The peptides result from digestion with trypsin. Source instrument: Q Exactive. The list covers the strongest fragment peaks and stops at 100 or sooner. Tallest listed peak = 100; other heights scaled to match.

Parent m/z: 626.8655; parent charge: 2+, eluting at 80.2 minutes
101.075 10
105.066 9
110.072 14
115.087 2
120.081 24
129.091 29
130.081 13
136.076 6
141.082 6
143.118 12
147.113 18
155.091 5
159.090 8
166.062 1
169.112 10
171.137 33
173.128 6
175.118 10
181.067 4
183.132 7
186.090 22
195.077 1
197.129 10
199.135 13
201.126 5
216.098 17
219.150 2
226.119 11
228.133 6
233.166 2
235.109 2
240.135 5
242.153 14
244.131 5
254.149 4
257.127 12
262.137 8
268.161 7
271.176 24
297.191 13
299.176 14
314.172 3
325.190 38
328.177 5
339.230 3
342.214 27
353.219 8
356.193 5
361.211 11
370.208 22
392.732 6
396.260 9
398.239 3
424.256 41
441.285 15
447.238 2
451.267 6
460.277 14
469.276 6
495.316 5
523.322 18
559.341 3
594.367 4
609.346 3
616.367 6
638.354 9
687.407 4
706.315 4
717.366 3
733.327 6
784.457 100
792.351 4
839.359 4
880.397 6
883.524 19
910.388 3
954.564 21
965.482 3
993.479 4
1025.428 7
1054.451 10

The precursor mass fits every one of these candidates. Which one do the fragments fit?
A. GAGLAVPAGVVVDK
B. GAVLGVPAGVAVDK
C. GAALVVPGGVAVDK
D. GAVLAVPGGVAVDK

Option: A; peptide: GAGLAVPAGVVVDK.

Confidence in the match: very strong, 99%
What each peak is: y(1) 147.11 | b(3) 186.09 | internal PAG 226.12 | internal AGV 228.13 | y(2)-H2O 244.13 | y(2) 262.14 | a(4) 271.18 | b(4) 299.18 | internal VVD 314.17 | a(5) 342.21 | y(3) 361.21 | b(5) 370.21 | y(8)²⁺ 392.73 | internal PAGVV 424.26 | a(6) 441.29 | b(6)-H2O 451.27 | y(4) 460.28 | b(6) 469.28 | internal PAGVVV 523.32 | y(5) 559.34 | y(6) 616.37 | y(7) 687.41 | y(8) 784.46 | y(9) 883.52 | y(10) 954.56